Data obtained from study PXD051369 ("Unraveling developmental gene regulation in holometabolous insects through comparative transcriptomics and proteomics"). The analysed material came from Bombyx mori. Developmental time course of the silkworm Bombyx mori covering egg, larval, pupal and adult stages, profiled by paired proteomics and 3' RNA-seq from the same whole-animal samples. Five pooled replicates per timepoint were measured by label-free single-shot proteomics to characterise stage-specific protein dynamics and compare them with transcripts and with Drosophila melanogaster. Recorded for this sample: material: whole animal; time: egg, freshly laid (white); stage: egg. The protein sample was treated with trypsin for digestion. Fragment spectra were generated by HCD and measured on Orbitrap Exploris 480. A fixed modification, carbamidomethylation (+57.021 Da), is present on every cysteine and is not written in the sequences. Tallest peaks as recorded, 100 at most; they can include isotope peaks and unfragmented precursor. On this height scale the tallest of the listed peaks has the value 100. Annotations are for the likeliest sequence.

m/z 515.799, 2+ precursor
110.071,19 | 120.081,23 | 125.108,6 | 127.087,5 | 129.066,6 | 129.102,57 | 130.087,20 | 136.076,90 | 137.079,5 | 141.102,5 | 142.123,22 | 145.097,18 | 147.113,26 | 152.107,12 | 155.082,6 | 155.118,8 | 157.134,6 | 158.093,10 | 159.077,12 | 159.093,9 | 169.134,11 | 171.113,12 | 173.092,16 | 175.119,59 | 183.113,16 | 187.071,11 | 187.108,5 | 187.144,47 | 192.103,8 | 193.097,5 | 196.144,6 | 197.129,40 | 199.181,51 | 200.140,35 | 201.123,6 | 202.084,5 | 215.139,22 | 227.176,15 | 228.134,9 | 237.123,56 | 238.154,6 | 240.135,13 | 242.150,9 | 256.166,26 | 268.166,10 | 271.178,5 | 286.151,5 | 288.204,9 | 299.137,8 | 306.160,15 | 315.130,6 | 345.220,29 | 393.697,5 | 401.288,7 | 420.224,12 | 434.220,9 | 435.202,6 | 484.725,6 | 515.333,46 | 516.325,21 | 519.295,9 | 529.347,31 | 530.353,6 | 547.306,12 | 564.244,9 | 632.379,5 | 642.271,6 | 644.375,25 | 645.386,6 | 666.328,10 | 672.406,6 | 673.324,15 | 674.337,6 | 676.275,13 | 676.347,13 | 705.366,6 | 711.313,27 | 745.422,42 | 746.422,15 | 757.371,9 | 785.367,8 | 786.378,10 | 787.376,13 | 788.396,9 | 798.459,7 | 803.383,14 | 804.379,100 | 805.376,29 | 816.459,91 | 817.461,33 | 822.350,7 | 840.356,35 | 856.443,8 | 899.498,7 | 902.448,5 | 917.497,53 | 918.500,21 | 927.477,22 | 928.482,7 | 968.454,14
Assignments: 175.119 = y1; 288.204 = y2; 401.288 = y3; 529.347 = y4; 644.375 = y5; 745.422 = y6; 816.459 = y7; 215.139 = b2; 158.093 = y1-NH3; 271.178 = y2-NH3; 899.498 = y8-H2O; 197.129 = b2-H2O; 268.166 = b3-H2O; 187.144 = a2; 530.353 = y4 iso1; 746.422 = y6 iso1; 817.461 = y7 iso1
Sequence: LTATDQLLR
Est. probability: 0.99
Modifications: none; Molecular formula: C44H79N13O15; Calculated monoisotopic mass: 1029.5819 Da; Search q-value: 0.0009; Neutral mass: 1029.583 Da; Stretches of unproven order: L1-T2
Further peaks fit a co-eluting peptide: TYDAEKEFEEMR/3 at m/z 516.56, with 306.160 = y2; 435.202 = y3; 564.244 = y4; 711.313 = y5; 840.356 = y6; 968.454 = y7